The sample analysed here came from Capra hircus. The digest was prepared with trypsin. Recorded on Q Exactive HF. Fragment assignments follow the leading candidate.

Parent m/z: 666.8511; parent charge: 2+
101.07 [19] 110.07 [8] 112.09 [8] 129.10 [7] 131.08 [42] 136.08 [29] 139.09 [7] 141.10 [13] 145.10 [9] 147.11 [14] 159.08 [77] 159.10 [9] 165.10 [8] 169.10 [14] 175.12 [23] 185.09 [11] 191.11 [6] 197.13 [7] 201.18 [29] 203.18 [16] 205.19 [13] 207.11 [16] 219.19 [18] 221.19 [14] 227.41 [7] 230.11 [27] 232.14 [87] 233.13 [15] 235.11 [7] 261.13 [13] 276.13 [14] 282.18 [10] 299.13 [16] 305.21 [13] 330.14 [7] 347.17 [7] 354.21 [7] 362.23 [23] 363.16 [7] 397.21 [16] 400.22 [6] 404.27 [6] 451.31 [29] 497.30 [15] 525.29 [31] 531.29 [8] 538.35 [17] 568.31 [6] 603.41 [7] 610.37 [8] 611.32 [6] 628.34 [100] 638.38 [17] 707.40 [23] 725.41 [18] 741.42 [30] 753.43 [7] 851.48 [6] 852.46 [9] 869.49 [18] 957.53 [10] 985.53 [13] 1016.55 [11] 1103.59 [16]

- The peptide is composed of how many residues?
  13 residues long.

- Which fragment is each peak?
  - 175.12: y1 +R
- 232.14: y2 +G
- 347.17: y3 +D
- 531.29: y5 +AL
- 628.34: y6 +P
- 741.42: y7 +L
- 869.49: y8 +Q
- 1016.55: y9 +F
- 1103.59: y10 +S
- 159.08: b2 +SA
- 230.11: b3 +A
- 330.14: y3-NH3
- 611.32: y6-NH3
- 851.48: y8-H2O
- 852.46: y8-NH3
- 299.13: b4-H2O
- 131.08: a2
- 141.10: internal-PA-CO
- 169.10: internal-PA
- 207.11: internal-SF-CO
- 235.11: internal-SF
- 276.13: internal-FQ
- 282.18: internal-LPA
- 397.21: internal-PALD
- 101.07: imm(Q)
- 112.09: imm(R-NH3)

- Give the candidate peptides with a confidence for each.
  {"SAASFQLPALDGR": "firm"}